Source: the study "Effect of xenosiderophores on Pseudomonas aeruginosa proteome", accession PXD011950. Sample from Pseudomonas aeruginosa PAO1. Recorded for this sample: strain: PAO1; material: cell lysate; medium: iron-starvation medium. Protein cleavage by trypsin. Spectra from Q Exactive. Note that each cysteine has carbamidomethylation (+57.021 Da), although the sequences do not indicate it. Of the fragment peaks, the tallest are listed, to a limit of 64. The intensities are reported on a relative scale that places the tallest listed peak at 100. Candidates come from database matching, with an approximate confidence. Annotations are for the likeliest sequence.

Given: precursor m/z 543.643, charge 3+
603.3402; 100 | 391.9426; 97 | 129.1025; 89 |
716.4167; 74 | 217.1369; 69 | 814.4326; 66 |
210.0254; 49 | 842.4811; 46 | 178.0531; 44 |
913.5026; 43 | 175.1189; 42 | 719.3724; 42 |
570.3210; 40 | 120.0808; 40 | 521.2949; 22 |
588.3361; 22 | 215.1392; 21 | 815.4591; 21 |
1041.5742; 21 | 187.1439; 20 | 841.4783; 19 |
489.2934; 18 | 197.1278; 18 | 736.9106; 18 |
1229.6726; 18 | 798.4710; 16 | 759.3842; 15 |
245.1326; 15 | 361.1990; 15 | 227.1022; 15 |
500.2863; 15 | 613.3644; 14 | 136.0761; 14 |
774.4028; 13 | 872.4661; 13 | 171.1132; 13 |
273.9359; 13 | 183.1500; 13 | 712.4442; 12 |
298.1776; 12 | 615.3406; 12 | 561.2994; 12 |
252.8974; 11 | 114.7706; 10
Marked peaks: 603.3402 y4, 716.4167 y5, 814.4326 b8, 913.5026 b9, 175.1189 y1, 570.3210 b6-H2O, 521.2949 y8²⁺, 588.3361 b6, 1041.5742 y8, 489.2934 y3, 1229.6726 y10, 798.4710 y6-NH3, 361.1990 y2, 615.3406 y10²⁺
Peptide candidates:
  KGTLTSPEVLNKWR	0.99
Modifications: none | Elemental formula: C73H121N21O21 | Theoretical neutral mass: 1627.9046 Da | Intensity explained: 39% | Cleavages seen: 8 of 13 | From protein: Probable binding protein component of ABC transporter (PA2204, Q9I1R3) | Taxon: Pseudomonas aeruginosa | Neutral mass: 1627.907 Da | Residues whose order the peaks leave open: K1-L4, T5-S6, P7-E8